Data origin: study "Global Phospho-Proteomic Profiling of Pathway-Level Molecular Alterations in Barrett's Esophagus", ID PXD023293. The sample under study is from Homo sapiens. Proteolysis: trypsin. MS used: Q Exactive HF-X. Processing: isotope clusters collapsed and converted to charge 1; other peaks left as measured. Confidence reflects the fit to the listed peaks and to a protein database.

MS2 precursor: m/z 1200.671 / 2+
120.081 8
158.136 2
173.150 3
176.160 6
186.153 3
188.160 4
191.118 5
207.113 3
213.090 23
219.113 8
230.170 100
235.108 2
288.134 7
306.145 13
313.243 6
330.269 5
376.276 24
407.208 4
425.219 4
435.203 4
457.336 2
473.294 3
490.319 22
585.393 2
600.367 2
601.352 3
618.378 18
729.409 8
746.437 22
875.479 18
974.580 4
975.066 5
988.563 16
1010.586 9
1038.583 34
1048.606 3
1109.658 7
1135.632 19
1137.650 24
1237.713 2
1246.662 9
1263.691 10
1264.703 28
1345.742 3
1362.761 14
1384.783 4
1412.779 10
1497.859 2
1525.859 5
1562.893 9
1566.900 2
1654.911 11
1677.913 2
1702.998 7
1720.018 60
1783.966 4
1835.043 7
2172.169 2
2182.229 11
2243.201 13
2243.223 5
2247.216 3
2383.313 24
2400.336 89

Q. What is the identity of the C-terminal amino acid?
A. Lysine [K].

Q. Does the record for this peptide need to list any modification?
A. Yes. Modification list: a TMT 6/10/11-plex tag on K7 and a TMT 6/10/11-plex tag on K16.

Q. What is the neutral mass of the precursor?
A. It comes to 2399.327 Da, via (m/z − 1.00728) × 2.

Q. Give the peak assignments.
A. immonium F (120.081) | a(2)+ (191.118) | int. SF-CO (207.113) | b(2)+ (219.113) | cleaved tag (230.170) | int. SF (235.108) | b(3)-H2O+ (288.134) | b(3)+ (306.145) | y(1)+ (376.276) | b(4)-H2O+ (435.203) | int. K[TMT6plex]V (457.336) | y(2)-NH3+ (473.294) | y(2)+ (490.319) | int. K[TMT6plex]VQ (585.393) | y(3)-H2O+ (600.367) | y(3)-NH3+ (601.352) | y(3)+ (618.378) | y(4)-NH3+ (729.409) | y(4)+ (746.437) | y(5)+ (875.479) | y(6)+ (988.563) | a(7)+ (1010.586) | b(7)+ (1038.583) | a(8)+ (1109.658) | y(7)+ (1135.632) | b(8)+ (1137.650) | y(8)-NH3+ (1246.662) | y(8)+ (1263.691) | y(9)-NH3+ (1345.742) | y(9)+ (1362.761) | a(10)+ (1384.783) | b(10)+ (1412.779) | a(11)+ (1497.859) | b(11)+ (1525.859) | b(12)+ (1654.911) | y(10)-NH3+ (1702.998) | y(10)+ (1720.018) | y(11)+ (1835.043) | y(14)+ (2182.229) | p+ (2400.336)

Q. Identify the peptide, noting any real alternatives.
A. FASFIDK[TMT6plex]VQFLEQQNK[TMT6plex] 0.99

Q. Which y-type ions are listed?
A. y1, y2, y3, y4, y5, y6, y7, y8, y9, y10, y11 and y14.

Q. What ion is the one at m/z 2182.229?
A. The peak at m/z 2182.229 is y(14)+: the last 14 residues (SFIDKVQFLEQQNK), charge 1+.

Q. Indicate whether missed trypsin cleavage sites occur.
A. 1, located after K7.

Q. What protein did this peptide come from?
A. Keratin, type II cytoskeletal 4 (KRT4, P19013), residues 148 to 163.